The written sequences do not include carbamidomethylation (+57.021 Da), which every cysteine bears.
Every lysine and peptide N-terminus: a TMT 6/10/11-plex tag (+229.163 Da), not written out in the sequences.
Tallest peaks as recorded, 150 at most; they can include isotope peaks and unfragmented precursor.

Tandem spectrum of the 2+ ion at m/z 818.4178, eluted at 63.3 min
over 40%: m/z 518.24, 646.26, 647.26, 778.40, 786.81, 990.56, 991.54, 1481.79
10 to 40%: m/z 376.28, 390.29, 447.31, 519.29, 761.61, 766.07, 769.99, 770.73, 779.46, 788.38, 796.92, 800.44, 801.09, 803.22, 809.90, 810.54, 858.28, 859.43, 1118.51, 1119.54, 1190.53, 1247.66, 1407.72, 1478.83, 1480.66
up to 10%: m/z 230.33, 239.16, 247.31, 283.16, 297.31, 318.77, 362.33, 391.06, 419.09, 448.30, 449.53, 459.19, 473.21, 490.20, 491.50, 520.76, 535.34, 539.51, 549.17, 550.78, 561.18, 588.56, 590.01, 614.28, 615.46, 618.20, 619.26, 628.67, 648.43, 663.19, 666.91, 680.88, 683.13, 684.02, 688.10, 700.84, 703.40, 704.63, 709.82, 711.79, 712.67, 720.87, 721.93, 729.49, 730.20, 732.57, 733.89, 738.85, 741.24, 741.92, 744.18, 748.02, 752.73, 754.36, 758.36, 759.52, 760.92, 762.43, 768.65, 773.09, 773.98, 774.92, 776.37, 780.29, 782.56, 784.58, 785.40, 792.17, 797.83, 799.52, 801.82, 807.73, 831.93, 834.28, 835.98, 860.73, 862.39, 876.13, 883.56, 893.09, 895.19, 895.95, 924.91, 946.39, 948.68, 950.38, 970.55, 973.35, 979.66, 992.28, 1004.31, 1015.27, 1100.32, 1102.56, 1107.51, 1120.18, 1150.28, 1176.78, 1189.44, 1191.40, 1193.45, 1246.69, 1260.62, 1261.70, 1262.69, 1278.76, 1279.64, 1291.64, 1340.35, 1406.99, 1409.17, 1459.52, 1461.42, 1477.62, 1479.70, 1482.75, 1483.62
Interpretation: CGAQPDMEAAK
Confidence: 99%
Calculated monoisotopic mass: 1634.8162 Da
Mass error: +3.0 ppm
Measured neutral mass: 1634.821 Da
Residues the ladder does not order: G2-Q4, P5-D6, M7-A10
Marked peaks:
376.28	y_1
778.40	y_5
990.56	y_7
390.29	b_1
646.26	b_4
858.28	b_6
1260.62	b_10
490.20	a_3
447.31	y_2 or b_2
518.24	y_3 or b_3
1118.51	y_8 or b_8

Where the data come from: The origin of the sample is Paratrimastix pyriformis. Conditions of this sample: material: cells; tmt channels: differential centrifugation subcellular fractions (LOPIT). The enzyme used for digestion was trypsin. Setup: Orbitrap Fusion, CID. Fragments were measured at unit resolution, so match them within 0.5 m/z.